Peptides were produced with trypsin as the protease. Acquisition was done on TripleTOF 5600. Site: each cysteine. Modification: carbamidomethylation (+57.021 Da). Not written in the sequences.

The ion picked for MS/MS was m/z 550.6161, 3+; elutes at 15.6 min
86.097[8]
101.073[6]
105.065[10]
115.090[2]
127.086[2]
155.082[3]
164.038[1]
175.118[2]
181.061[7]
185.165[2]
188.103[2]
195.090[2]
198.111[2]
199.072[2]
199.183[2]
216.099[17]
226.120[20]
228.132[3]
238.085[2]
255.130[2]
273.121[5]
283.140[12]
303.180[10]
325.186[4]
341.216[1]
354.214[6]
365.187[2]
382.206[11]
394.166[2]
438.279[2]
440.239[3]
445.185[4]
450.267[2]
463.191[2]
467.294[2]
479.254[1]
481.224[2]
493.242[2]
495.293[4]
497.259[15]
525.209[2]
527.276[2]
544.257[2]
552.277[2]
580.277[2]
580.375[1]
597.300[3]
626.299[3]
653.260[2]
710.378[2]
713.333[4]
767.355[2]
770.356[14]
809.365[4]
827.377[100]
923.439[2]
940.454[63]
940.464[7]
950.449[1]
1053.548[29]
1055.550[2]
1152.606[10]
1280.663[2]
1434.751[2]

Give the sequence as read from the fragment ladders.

From precursor m/z 550.6161 and charge 3+, the neutral mass comes to 1648.826 Da.

Take water plus a proton (19.018) as the start and read the y series from the C-terminus:
y1 175.118: +156.100 = R
y(n) 303.180: +128.062 = a gap (could be Q, or A + G, in either order)
y(n) 440.239: +137.059 = H
y(n) 497.259: +57.020 = G
y(n) 626.299: +129.040 = E
y(n) 713.333: +87.034 = S
y(n) 770.356: +57.023 = G
y(n) 827.377: +57.021 = G
y(n) 940.464: +113.087 = L/I
y(n) 1053.548: +113.084 = L/I
y(n) 1152.606: +99.058 = V
y(n) 1280.663: +128.057 = Q
y(n) 1434.751: +154.088 = a gap (could be G + P, in either order)
The whole peptide (MH+) lies 215.08 above the last y ion, matching a gap (could be N + T, or Q + S, in either order)

b ladder as read from the N-terminus, with a proton (1.007) as the base:
b2 216.099: +215.092 = a gap (could be N + T, or Q + S, in either order)
b3 273.121: +57.022 = G
b(n) 597.300: +324.179 = unidentified residues
b(n) 710.378: +113.078 = L/I

Joining the ladders at b 273.121 and y 1280.663: 97.06 = P

So far the sequence reads <gap 215.092>GPQVLLGGSEGH<gap 128.062>R, with masses in place of the unread parts. L = Leu or Ile.

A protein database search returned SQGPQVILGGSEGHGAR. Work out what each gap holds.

Gap 215.092 -> SQ (215.091)
Gap 128.062 -> GA (128.059)
Calculated mass 1648.828 Da; observed 1648.826 Da.

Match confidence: 99%
Ions assigned:
86.097 immonium L/I
127.086 int GP-CO
155.082 int GP
175.118 y1
188.103 a2
199.072 b2-NH3
216.099 b2
226.120 int PQ
273.121 b3
283.140 int QGP
303.180 y3
325.186 int PQV
341.216 int QVI
382.206 int GPQV
440.239 y4
497.259 y5
527.276 y11++
580.277 b6-NH3
597.300 b6
626.299 y6
710.378 b7
713.333 y7
770.356 y8
809.365 y9-H2O
827.377 y9
923.439 y10-NH3
940.464 y10
1053.548 y11
1152.606 y12
1280.663 y13
1434.751 y15